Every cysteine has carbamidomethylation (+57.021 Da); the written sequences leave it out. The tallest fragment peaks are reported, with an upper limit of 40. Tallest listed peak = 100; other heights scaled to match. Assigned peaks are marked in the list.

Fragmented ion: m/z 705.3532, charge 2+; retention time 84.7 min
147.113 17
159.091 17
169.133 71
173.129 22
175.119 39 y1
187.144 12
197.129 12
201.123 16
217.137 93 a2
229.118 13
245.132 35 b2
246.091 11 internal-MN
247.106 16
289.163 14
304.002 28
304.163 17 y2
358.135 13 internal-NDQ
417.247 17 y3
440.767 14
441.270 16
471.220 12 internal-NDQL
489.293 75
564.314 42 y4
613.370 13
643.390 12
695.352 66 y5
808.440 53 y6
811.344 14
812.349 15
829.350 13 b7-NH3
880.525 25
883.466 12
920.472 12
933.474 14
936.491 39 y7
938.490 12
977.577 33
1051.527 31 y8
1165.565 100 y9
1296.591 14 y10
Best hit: IMNDQLMFLER, 99%
Mods: none
Calculated mass: 1408.6843 Da
Precursor error: +5.4 ppm
Matched intensity: 54%
Bond coverage: 10 of 10
Measured neutral mass: 1408.692 Da

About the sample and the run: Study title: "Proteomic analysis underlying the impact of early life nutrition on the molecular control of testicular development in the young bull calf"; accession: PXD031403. Sample: Bos taurus. Experimental condition: material: testes parenchyma. Peptides were produced with trypsin as the protease. MS2 spectra: HCD, acquired on Q Exactive.